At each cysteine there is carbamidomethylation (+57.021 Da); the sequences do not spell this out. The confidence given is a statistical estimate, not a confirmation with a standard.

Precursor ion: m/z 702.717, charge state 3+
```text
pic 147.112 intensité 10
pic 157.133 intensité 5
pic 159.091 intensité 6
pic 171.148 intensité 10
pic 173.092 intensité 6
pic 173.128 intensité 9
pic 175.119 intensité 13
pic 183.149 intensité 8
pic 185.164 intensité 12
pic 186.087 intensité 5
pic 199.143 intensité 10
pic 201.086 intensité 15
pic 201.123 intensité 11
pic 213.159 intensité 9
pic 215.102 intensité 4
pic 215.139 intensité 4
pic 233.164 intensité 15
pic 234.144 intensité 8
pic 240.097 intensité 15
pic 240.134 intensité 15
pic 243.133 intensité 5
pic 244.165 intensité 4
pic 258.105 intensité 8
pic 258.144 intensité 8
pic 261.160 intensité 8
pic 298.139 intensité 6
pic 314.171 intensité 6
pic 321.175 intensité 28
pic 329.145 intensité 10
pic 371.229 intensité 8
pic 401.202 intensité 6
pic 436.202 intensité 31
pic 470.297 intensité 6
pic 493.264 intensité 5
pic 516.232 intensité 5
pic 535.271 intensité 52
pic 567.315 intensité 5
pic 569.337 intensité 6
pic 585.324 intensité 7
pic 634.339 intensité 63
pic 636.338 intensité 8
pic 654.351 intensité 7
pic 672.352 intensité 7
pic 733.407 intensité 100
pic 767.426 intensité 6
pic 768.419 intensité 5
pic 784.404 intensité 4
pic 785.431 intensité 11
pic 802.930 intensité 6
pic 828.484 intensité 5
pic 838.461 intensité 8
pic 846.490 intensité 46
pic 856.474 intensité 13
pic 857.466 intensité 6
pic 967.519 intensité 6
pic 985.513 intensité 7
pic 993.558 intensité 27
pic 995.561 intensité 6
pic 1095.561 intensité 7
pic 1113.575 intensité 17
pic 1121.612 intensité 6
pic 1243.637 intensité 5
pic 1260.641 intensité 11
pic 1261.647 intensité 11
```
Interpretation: EKIVDSLAEQFIVVVDSSK, 98%
Modifications: none; Calculated monoisotopic mass: 2105.1256 Da; Share of listed intensity explained: 83%; Backbone bonds with an ion: 17 of 18
Explained peaks: 733.41 [y7], 634.34 [y6], 535.27 [y5], 846.49 [y8], 436.20 [y4], 321.18 [y3], 993.56 [y9], 1113.58 [b10], 233.16 [internal-FI-CO], 201.09 [internal-AE], 240.13 [b2-H2O], 856.47 [b8], 185.16 [internal-IV-CO], 201.12 [internal-SL], 785.43 [b7], 1261.65 [b11 M+1], 1260.64 [b11], 147.11 [y1], 171.15 [internal-VV-CO], 199.14 [internal-VV], 329.15 [internal-AEQ], 173.13 [internal-SL-CO], 213.16 [internal-IV], 258.14 [b2], 234.14 [y2], 371.23 [b3], 261.16 [internal-FI], 838.46 [b8-H2O], 585.32 [b5], 985.51 [b9], 1095.56 [b10-H2O], 672.35 [b6], 1121.61 [y10], 401.20 [internal-SLAE], 314.17 [internal-LAE], 767.43 [b7-H2O], 173.09 [internal-AE-CO], 470.30 [b4], 768.42 [b7-NH3], 567.32 [b5-H2O], 493.26 [b9++], 828.48 [y8-H2O], 215.10 [internal-VD]

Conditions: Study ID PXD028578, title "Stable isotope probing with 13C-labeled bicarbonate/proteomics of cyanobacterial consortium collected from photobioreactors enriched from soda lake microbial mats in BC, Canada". Digestion of the proteins employed trypsin. Setup: Q Exactive, HCD.